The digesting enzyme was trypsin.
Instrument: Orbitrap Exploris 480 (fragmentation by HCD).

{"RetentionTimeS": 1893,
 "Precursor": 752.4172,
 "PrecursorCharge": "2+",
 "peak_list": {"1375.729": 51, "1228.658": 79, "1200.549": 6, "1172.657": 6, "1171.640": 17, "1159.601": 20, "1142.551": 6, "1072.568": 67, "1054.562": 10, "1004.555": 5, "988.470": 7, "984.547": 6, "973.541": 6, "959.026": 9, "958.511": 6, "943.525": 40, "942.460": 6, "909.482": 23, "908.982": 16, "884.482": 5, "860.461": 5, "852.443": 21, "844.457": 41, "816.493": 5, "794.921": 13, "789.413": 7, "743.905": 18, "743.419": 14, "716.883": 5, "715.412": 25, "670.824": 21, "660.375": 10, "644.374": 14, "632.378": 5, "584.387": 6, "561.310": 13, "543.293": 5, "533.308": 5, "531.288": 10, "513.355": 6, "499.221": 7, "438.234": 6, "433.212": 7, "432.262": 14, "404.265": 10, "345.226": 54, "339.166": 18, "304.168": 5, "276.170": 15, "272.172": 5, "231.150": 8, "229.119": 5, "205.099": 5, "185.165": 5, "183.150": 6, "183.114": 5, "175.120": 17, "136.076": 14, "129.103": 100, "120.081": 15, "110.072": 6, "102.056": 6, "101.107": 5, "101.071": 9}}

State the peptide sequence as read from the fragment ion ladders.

The uncharged mass of the precursor at m/z 752.4172 (2+) is 1502.820 Da.

For the y series, read from the C-terminus and start from water plus a proton (19.018):
y1 175.120: +156.102 = R
y3 345.226: +170.106 = a gap (could be A + V, or G + L/I, in either order)
y? 531.288: +186.062 = a gap (could be W, or A + D, or E + G, in either order)
y? 644.374: +113.086 = L/I
y? 715.412: +71.038 = A
y? 844.457: +129.045 = E
y? 943.525: +99.068 = V
y? 1072.568: +129.043 = E
y? 1171.640: +99.072 = V
y? 1228.658: +57.018 = G
y? 1375.729: +147.071 = F
Delta (MH+ - last y): 128.10 = K

b-ion series, N-terminus onward, starting at 1.007 (a proton):
b2 276.170: +275.163 = a gap (could be F + K, in either order)
b? 432.262: +156.092 = a gap (could be R, or G + V, in either order)
b? 561.310: +129.048 = E
b? 660.375: +99.065 = V
b? 789.413: +129.038 = E
b? 860.461: +71.048 = A
b? 973.541: +113.080 = L/I
b? 1159.601: +186.060 = a gap (could be W, or A + D, or E + G, in either order)
Taking water and the last b ion from MH+ leaves 326.22 = an open gap

Sequence with mass gaps: KFGVEVEAL<186.060><170.106>R. L stands for leucine or isoleucine, which have the same mass.

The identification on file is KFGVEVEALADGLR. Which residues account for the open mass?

AD weighs 186.064, for the gap of 186.060.
GL weighs 170.106, for the gap of 170.106.
Its calculated mass is 1502.809 Da, and the precursor gives 1502.820.

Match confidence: confident, 99%
Peak annotations: 101.107 (a1), 102.056 (E immonium), 120.081 (F immonium), 175.120 (y1), 205.099 (internal FG), 229.119 (internal VE), 276.170 (b2), 304.168 (internal FGV), 345.226 (y3), 404.265 (a4), 432.262 (b4), 433.212 (internal FGVE), 531.288 (y5), 533.308 (a5), 543.293 (b5-H2O), 561.310 (b5), 632.378 (a6), 644.374 (y6), 660.375 (b6), 715.412 (y7), 743.905 (parent-NH3^2+), 789.413 (b7), 844.457 (y8), 860.461 (b8), 943.525 (y9), 973.541 (b9), 1054.562 (y10-H2O), 1072.568 (y10), 1159.601 (b11), 1171.640 (y11), 1228.658 (y12), 1375.729 (y13)